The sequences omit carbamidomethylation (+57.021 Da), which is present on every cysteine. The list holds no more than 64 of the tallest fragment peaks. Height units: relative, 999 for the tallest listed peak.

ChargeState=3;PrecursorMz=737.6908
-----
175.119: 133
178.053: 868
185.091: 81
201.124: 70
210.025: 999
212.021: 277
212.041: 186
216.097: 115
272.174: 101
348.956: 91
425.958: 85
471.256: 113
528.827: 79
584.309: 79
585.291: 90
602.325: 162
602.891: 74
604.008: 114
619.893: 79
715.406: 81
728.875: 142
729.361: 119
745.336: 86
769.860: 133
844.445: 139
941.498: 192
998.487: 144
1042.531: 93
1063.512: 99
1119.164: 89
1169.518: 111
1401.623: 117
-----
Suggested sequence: TNSVSAIHEDDTPELQEVAR
Estimated probability: 0.90
Also possible: none
Modifications: none | Elemental formula: C91H147N27O37 | Precursor mass error: +2.5 ppm | Bond coverage: 9 of 19 | Precursor neutral mass: 2210.051 Da | Residues whose order the peaks leave open: T1-N2, S3-I7, E9-D11, Q16-A19
Interpreted peaks: 175.12 y1, 602.33 y5, 715.41 y6, 844.45 y7, 941.50 y8, 471.26 y8(2+), 1401.62 y12, 769.86 y13(2+), 998.49 y18(2+), 216.10 b2, 1169.52 b11, 584.31 y5-H2O, 585.29 y5-NH3

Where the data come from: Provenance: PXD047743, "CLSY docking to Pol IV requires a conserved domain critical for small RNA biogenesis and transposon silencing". The sample was prepared from Arabidopsis thaliana. Recorded for this sample: material: flowers, immunoprecipitated. The sample was digested using trypsin. Run on Q Exactive.